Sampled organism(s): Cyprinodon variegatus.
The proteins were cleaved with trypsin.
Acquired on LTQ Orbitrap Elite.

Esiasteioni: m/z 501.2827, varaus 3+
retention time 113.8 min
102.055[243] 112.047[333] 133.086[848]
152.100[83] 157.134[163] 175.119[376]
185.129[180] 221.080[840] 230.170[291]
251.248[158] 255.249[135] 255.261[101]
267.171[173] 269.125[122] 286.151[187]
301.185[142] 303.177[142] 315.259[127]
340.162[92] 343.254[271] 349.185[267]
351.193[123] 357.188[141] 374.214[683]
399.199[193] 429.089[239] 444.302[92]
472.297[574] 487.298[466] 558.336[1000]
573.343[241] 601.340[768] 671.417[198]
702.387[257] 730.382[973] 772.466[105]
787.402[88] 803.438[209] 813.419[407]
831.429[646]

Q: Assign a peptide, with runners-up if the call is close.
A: (+229.16)-LEEETLAIAQR
Posterior probability: 90%

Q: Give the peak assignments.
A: immonium E at 102.06, int LA-CO at 157.13, y1 at 175.12, int LA at 185.13, whole tag at 230.17, y2-NH3 at 286.15, y2 at 303.18, a1 at 315.26, b1 at 343.25, y3-NH3 at 357.19, y3 at 374.21, a2 at 444.30, b2 at 472.30, y4 at 487.30, y5 at 558.34, a3 at 573.34, b3 at 601.34, y6 at 671.42, a4 at 702.39, b4 at 730.38, y7 at 772.47, a5 at 803.44, b5-H2O at 813.42, b5 at 831.43

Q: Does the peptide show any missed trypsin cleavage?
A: Zero missed sites.

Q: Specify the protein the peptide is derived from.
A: Enoyl-CoA hydratase domain-containing protein 3, mitochondrial (A0A3Q2DQE2), residues 217 to 227.